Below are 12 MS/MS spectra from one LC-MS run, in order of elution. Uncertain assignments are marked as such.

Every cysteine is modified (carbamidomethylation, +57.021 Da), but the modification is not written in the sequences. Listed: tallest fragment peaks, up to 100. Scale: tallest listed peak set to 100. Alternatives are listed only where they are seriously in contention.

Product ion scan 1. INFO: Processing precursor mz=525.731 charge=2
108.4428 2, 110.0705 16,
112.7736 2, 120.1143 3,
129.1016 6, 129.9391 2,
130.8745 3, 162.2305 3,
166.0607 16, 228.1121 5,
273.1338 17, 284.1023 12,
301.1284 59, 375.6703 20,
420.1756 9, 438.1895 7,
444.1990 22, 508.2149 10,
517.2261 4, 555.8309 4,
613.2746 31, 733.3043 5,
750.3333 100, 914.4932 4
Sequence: YHHYCTR(+14.02)
Posterior probability: 0.85
Theoretical neutral mass: 1049.4501 Da
Intensity explained: 79%
Source protein: RPE-retinal G protein-coupled receptor (RGR, P47804)
Species: Homo sapiens
Peaks accounted for: 750.3333 -> y5, 301.1284 -> b2, 613.2746 -> y4, 444.1990 -> y6++, 375.6703 -> y5++, 273.1338 -> a2, 110.0705 -> Imm-H, 420.1756 -> b3-H2O, 438.1895 -> b3, 733.3043 -> y5-NH3

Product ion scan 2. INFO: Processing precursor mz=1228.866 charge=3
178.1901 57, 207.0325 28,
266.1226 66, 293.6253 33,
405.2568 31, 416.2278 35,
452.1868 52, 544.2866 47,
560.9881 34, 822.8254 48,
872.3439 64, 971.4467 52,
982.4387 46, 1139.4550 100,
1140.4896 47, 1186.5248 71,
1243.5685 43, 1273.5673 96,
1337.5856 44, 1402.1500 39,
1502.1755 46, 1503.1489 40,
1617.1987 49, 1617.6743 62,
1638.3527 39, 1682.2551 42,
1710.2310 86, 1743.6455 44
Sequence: GAHGETEAEEGAPEGAEVPQGGEETSGAQQVEGASPGR + a sodium ion in place of a proton (+21.982 Da) (site open)
Posterior probability: 0.40
Peaks accounted for: 1139.4550 -> b12, 1273.5673 -> y26++, 1710.2310 -> y35++, 266.1226 -> b3, 872.3439 -> b18++, 452.1868 -> b5, 971.4467 -> y20++, 1617.1987 -> y33++, 822.8254 -> b17++, 544.2866 -> y6, 1140.4896 -> y35+++, 1502.1755 -> y31++, 1337.5856 -> y28++, 1402.1500 -> y29++, 416.2278 -> y4

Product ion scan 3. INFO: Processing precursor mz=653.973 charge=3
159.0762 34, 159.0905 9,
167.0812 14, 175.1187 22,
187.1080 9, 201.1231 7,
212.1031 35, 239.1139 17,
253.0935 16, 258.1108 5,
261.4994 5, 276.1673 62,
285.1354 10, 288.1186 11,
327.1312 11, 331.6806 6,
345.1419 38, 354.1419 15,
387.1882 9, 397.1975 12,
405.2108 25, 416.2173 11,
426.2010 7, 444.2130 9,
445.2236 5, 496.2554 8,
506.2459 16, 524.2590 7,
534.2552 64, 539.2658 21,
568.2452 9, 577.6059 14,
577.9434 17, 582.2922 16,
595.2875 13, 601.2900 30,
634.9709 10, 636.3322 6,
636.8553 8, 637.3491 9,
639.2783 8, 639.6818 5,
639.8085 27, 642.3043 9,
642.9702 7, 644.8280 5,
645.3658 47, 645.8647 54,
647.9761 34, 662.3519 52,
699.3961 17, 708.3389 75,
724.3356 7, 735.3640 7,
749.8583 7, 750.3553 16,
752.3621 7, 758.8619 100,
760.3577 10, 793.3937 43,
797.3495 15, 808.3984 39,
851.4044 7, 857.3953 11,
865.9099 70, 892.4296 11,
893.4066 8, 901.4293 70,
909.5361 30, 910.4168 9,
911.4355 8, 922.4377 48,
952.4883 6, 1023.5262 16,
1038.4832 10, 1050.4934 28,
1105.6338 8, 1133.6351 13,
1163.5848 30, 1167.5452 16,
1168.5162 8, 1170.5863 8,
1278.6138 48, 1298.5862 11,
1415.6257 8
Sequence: GTADVTHDLQEMKEE(+14.02)SR
Posterior probability: 0.45
Runners-up: GTADVTHDLQEMKEESR(+14.02) - 0.25
Peaks accounted for for the leading candidate: 758.8619 -> y12++, 708.3389 -> y11++, 865.9099 -> y14++, 901.4293 -> y15++, 534.2552 -> y4, 662.3519 -> y5, 1278.6138 -> y10, 922.4377 -> y7, 793.3937 -> y6, 808.3984 -> y13++, 345.1419 -> b4, 212.1031 -> b3-H2O, 159.0762 -> b2, 647.9761 -> p-H2O+++, 601.2900 -> y15+++, 1163.5848 -> y9, 1050.4934 -> y8, 639.8085 -> y10++, 405.2108 -> y3, 175.1187 -> y1, 239.1139 -> int(TH), 577.9434 -> y14+++ M+1, 253.0935 -> int(HD), 582.2922 -> y9++, 1167.5452 -> b11, 750.3553 -> y12-NH3++, 797.3495 -> b8, 354.1419 -> int(THD), 577.6059 -> y14+++, 397.1975 -> y6++, 857.3953 -> y14-NH3++, 327.1312 -> b4-H2O, 1298.5862 -> b12, 288.1186 -> int(TAD), 416.2173 -> a5, 892.4296 -> b9-H2O, 634.9709 -> y16+++, 1038.4832 -> b10, 444.2130 -> b5, 387.1882 -> int(TADV), 893.4066 -> b16++, 201.1231 -> int(VT), 426.2010 -> b5-H2O, 749.8583 -> y12-H2O++, 331.6806 -> y5++, 258.1108 -> int(QE)

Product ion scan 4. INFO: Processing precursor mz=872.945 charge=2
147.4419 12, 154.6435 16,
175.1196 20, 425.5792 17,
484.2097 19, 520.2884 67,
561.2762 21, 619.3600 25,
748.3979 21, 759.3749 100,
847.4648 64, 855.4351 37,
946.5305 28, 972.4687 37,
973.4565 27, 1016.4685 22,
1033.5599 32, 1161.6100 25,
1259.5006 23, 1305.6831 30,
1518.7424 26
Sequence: INPDGSQSVVEVPYAR(+14.02)
Posterior probability: 0.55
Peaks accounted for: 759.3749 -> y14++, 520.2884 -> y4, 847.4648 -> y7, 1033.5599 -> y9, 1305.6831 -> y12, 946.5305 -> y8, 1161.6100 -> y10, 619.3600 -> y5, 748.3979 -> y6

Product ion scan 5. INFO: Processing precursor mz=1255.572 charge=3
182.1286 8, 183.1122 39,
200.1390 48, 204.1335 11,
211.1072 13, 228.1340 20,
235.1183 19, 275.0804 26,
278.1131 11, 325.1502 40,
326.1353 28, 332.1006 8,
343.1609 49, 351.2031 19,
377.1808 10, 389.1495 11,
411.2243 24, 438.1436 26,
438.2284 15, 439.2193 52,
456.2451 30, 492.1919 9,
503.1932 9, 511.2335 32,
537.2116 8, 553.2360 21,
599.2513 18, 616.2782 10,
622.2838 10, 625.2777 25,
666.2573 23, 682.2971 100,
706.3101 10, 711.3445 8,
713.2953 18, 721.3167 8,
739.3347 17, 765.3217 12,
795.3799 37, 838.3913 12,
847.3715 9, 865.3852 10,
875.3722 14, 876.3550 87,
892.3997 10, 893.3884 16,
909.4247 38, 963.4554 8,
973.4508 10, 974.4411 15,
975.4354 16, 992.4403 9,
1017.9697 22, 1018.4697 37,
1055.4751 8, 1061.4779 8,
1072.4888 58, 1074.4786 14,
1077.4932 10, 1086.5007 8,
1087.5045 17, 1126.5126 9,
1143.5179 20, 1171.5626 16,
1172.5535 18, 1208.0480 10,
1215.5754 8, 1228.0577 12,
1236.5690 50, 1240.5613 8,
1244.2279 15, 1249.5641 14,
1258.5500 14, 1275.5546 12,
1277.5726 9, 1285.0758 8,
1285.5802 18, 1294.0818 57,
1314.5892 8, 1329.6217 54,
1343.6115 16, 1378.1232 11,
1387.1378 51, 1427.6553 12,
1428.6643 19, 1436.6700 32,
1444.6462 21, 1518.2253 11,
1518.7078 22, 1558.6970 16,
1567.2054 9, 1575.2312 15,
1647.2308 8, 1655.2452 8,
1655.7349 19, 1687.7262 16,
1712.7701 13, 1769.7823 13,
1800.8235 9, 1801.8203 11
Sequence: QVDLCNYVSVN(+0.98)GATAHPHIENDGTVYNIGNCFGK
Posterior probability: 0.99
Theoretical neutral mass: 3763.6995 Da
Intensity explained: 80%
Source protein: Retinoid isomerohydrolase (RPE65, Q16518)
Species: Homo sapiens
Peaks accounted for: 682.2971 -> y6, 876.3550 -> b7-NH3, 1072.4888 -> y9, 1294.0818 -> y24++, 1329.6217 -> y12, 439.2193 -> b4-NH3, 1387.1378 -> y26++, 1236.5690 -> y23++, 343.1609 -> b3, 200.1390 -> a2, 325.1502 -> b3-H2O, 909.4247 -> y8, 1018.4697 -> y18++ M+1, 795.3799 -> y7, 1436.6700 -> y27++, 511.2335 -> y4, 456.2451 -> b4, 326.1353 -> b3-NH3, 275.0804 -> int(CN), 438.1436 -> int(CNY), 625.2777 -> y5, 1017.9697 -> y18++, 1444.6462 -> y13, 228.1340 -> b2, 235.1183 -> int(HP), 1655.7349 -> y30++ M+1, 351.2031 -> y3, 1428.6643 -> b26++, 1285.5802 -> y24-NH3++, 713.2953 -> b6-NH3, 599.2513 -> b5-NH3, 1172.5535 -> y21++, 1687.7262 -> y15, 1171.5626 -> y10, 1343.6115 -> y25++, 975.4354 -> b8-NH3, 1558.6970 -> y14, 893.3884 -> b7, 974.4411 -> b8-H2O, 438.2284 -> b4-H2O, 1575.2312 -> y29++, 875.3722 -> b7-H2O, 1249.5641 -> p-H2O+++, 211.1072 -> b2-NH3, 1712.7701 -> b16-H2O, 1228.0577 -> y23-NH3++, 1275.5546 -> b11-H2O, 1427.6553 -> y27-H2O++, 389.1495 -> int(DLC), 1378.1232 -> y26-H2O++, 204.1335 -> y2, 278.1131 -> int(NY), 1801.8203 -> y16 M+1, 1518.2253 -> y28++, 865.3852 -> a7, 616.2782 -> b5, 1077.4932 -> y19-H2O++, 892.3997 -> y8-NH3, 1208.0480 -> y22++, 377.1808 -> int(NYV), 992.4403 -> b8, 503.1932 -> int(DLCN), 1800.8235 -> y16, 1655.2452 -> y30++, 1086.5007 -> y19++, 332.1006 -> int(GNC), 1061.4779 -> b9-H2O, 1285.0758 -> y24-H2O++, 1055.4751 -> y9-NH3, 537.2116 -> int(CNYV)

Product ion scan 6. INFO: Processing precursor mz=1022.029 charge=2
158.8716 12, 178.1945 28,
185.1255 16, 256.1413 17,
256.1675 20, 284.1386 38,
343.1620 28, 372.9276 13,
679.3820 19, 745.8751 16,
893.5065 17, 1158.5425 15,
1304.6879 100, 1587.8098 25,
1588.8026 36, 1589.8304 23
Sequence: IAAAEPWPENATLYQQLK
Posterior probability: 0.90
Theoretical neutral mass: 2042.0473 Da
Intensity explained: 78%
Source protein: Metaxin-2 (MTX2, O75431)
Species: Homo sapiens
Cleavage: one end was not made by the enzyme
Peaks accounted for: 1304.6879 -> y11, 284.1386 -> int(PW), 1588.8026 -> y13 M+1, 343.1620 -> int(AAAE), 1587.8098 -> y13, 256.1675 -> b3, 679.3820 -> y5, 893.5065 -> y7, 256.1413 -> int(PW-CO), 185.1255 -> b2, 745.8751 -> y12++

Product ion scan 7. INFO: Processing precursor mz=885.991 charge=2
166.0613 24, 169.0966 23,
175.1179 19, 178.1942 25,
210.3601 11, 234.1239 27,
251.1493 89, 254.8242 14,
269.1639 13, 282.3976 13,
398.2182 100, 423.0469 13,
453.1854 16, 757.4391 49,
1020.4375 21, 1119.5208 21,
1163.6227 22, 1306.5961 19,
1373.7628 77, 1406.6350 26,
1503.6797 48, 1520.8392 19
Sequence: IHFPLATYAPVISAE(+14.02)K
Posterior probability: 0.35
Peaks accounted for: 398.2182 -> b3, 251.1493 -> b2, 1373.7628 -> y13, 757.4391 -> y7, 169.0966 -> int(AP), 1163.6227 -> y11, 1520.8392 -> y14

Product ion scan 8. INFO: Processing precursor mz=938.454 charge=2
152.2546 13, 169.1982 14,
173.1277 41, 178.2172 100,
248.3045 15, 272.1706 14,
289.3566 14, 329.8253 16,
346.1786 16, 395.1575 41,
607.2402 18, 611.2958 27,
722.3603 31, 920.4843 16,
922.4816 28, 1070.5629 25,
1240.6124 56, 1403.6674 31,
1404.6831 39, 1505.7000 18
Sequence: TVGNTYGNFSLATMFPR
Posterior probability: 0.90
Theoretical neutral mass: 1874.8985 Da
Intensity explained: 35%
Source protein: UBX domain-containing protein 4 (UBXN4, Q92575)
Species: Homo sapiens
Cleavage: one end was not made by the enzyme
Peaks accounted for: 1240.6124 -> y11, 173.1277 -> a2, 722.3603 -> y6, 1403.6674 -> y12, 922.4816 -> y8, 272.1706 -> y2

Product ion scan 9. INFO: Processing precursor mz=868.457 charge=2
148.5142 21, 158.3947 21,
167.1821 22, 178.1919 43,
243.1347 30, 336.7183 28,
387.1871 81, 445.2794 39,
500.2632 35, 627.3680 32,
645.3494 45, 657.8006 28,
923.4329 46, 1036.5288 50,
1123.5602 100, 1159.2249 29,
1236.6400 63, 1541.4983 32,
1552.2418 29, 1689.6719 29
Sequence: SGIEILSLYDAE(+14.02)NLGK
Posterior probability: 0.25
Peaks accounted for: 1123.5602 -> y10, 387.1871 -> b4, 1236.6400 -> y11, 1036.5288 -> y9, 923.4329 -> y8, 645.3494 -> y6, 500.2632 -> b5, 243.1347 -> int(IE)

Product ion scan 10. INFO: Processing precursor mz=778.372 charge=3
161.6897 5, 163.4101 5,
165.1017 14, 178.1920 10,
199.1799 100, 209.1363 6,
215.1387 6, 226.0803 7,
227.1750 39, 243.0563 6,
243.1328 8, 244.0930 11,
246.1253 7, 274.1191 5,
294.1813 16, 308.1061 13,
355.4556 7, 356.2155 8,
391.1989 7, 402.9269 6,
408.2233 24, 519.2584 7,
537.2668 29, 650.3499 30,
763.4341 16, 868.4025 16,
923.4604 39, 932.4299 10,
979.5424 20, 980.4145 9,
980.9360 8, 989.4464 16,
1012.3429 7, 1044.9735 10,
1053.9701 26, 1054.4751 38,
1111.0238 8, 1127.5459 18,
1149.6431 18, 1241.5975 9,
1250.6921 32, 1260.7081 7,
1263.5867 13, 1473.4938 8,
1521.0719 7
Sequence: LLENEETQINGFCIIENFK with a sodium ion in place of a proton (+21.982 Da) (unlocalised)
Posterior probability: 0.90
Source protein: Retinaldehyde-binding protein 1 (RLBP1, P12271)
Species: Homo sapiens
Peaks accounted for: 199.1799 -> a2, 923.4604 -> y7, 227.1750 -> b2, 1054.4751 -> y17++ M+1, 650.3499 -> y5, 537.2668 -> y4, 1053.9701 -> y17++, 408.2233 -> y3, 1127.5459 -> y9, 294.1813 -> y2, 989.4464 -> y16++, 763.4341 -> y6, 308.1061 -> int(FC), 1263.5867 -> b11, 244.0930 -> int(EN), 1044.9735 -> y17-H2O++, 932.4299 -> y15++, 1241.5975 -> y10, 980.9360 -> y16-NH3++, 356.2155 -> b3, 243.1328 -> int(LE), 519.2584 -> y4-H2O, 226.0803 -> int(EN-H2O), 246.1253 -> int(CI-CO), 391.1989 -> y3-NH3, 215.1387 -> int(LE-CO), 274.1191 -> int(CI)

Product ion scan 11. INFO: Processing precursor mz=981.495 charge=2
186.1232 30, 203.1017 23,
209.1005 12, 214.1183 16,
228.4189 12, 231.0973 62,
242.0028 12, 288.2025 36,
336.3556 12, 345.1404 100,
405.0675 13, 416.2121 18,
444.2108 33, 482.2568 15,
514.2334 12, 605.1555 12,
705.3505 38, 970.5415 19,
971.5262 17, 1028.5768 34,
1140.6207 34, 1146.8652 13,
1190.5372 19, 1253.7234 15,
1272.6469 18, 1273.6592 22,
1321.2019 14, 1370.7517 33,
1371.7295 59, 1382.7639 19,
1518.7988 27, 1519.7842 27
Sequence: TENVFVDEPLIHATTYI
Posterior probability: 0.90
Theoretical neutral mass: 1960.9782 Da
Intensity explained: 58%
Source protein: Kinectin (KTN1, Q86UP2)
Species: Homo sapiens
Cleavage: one end was not made by the enzyme
Peaks accounted for: 345.1404 -> b3, 231.0973 -> b2, 1371.7295 -> y12, 705.3505 -> y6, 1028.5768 -> y9, 444.2108 -> b4, 186.1232 -> int(NV-CO), 1518.7988 -> y13, 203.1017 -> a2, 1273.6592 -> y11 M+1, 1272.6469 -> y11, 416.2121 -> a4, 214.1183 -> int(NV)

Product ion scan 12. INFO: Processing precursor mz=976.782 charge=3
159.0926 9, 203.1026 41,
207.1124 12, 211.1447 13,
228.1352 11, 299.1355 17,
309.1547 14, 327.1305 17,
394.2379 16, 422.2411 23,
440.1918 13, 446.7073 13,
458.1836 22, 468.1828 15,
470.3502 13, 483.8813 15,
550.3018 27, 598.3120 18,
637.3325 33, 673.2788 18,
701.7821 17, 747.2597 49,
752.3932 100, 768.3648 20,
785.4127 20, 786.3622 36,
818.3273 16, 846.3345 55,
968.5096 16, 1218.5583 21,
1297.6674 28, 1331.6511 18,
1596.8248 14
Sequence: ATEGGGEALPSGSECEVPLMGFPGPGLQSP
Posterior probability: 0.60
Peaks accounted for: 752.3932 -> y8, 203.1026 -> y2, 786.3622 -> b9, 637.3325 -> y7-H2O, 1297.6674 -> y13, 550.3018 -> int(PGPGLQ), 422.2411 -> int(PGPGL), 673.2788 -> b8, 309.1547 -> int(PGPG)

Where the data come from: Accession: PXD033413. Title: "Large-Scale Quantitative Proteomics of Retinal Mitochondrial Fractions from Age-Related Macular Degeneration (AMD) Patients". Sample source (organism): Homo sapiens. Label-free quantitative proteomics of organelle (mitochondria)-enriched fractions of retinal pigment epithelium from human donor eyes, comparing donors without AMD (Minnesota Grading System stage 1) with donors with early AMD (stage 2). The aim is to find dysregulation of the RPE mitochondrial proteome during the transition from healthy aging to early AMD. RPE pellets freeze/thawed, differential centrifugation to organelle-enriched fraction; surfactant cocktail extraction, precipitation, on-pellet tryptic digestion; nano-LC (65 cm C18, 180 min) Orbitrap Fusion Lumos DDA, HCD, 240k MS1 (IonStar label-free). Recorded for this sample: material: retinal pigment epithelium, organelle-enriched fraction; clinical group: no AMD (Minnesota Grading System stage 1). Protease: trypsin. Source instrument: Orbitrap Fusion Lumos.